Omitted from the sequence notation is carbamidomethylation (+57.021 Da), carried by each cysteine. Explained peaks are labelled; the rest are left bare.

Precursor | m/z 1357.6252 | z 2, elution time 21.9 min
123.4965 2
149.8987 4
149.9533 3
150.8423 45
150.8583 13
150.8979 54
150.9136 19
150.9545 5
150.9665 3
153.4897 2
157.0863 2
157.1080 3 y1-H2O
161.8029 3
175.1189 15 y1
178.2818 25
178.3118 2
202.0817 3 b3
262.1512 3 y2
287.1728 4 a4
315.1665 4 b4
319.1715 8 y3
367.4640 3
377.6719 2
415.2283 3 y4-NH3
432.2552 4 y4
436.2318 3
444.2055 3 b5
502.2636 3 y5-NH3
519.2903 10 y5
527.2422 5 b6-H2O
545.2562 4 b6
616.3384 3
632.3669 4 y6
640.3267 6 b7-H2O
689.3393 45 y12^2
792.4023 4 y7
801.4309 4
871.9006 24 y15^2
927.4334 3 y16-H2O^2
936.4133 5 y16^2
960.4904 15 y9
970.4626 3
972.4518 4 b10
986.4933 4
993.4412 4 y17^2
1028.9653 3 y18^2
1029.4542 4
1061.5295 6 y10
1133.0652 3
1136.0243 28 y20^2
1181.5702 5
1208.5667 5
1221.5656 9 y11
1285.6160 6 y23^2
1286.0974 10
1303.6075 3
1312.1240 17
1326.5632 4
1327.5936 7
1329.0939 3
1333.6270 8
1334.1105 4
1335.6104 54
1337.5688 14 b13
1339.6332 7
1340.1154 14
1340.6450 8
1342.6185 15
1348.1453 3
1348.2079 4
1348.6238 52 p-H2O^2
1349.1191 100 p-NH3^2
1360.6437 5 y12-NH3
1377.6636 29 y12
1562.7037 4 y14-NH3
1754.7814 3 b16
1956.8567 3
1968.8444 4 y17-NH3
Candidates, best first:
1. SGGIETIANEYSDRCTPACISLGSR 0.99
Precursor error: -2.8 ppm; Share of listed intensity explained: 54%; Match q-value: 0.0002; Source protein: Heat shock 70 kDa protein 4L (Hspa4l, P48722); Protein positions: 20-44; Organism: Mus musculus; Order not shown by the fragments: S1-G2, Y11-D13, P17-A18

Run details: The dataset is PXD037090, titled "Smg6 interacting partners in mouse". Source organism: Mus musculus. Sample details: material: chromatoid body from testis; genotype: Smg6 germ-cell conditional knockout (Ngn3-Cre); extract: DDX4 immunoprecipitation (chromatoid body isolation). Digestion: trypsin. Run on LTQ Orbitrap Elite, fragmented with HCD.